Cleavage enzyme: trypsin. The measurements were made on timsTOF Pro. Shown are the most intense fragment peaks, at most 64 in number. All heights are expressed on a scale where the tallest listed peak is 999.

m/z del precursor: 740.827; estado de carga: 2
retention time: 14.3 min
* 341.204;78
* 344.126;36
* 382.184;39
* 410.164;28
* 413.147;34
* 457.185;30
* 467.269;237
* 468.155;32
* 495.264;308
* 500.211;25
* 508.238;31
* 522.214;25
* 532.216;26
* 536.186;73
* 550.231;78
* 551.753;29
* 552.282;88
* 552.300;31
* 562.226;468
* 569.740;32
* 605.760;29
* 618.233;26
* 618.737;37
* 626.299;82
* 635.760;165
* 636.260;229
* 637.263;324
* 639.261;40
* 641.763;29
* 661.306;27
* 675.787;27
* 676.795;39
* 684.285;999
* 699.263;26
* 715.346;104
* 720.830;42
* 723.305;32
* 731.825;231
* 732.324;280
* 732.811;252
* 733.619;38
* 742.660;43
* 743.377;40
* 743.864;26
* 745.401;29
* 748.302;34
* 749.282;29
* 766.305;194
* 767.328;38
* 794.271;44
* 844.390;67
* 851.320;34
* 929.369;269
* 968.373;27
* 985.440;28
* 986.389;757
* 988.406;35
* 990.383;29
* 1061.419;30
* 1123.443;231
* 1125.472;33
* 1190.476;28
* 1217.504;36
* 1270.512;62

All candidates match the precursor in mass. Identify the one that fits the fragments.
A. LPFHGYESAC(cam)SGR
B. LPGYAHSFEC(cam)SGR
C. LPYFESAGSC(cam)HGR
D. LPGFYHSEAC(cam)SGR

The answer is A, LPFHGYESAC(cam)SGR.

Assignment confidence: firm, 99%
Peak assignments: internal PFH at 382.184 | a4 at 467.269 | b4 at 495.264 | y5 at 550.231 | b5 at 552.282 | y10^2 at 562.226 | y11^2 at 635.760 | y11^2 iso1 at 636.260 | y6 at 637.263 | y12^2 at 684.285 | b6 at 715.346 | parent-H2O^2 at 731.825 | parent-H2O^2 iso1 at 732.324 | y7-NH3 at 749.282 | y7 at 766.305 | b7 at 844.390 | y8 at 929.369 | y9-H2O at 968.373 | y9 at 986.389 | y10 at 1123.443 | y11 at 1270.512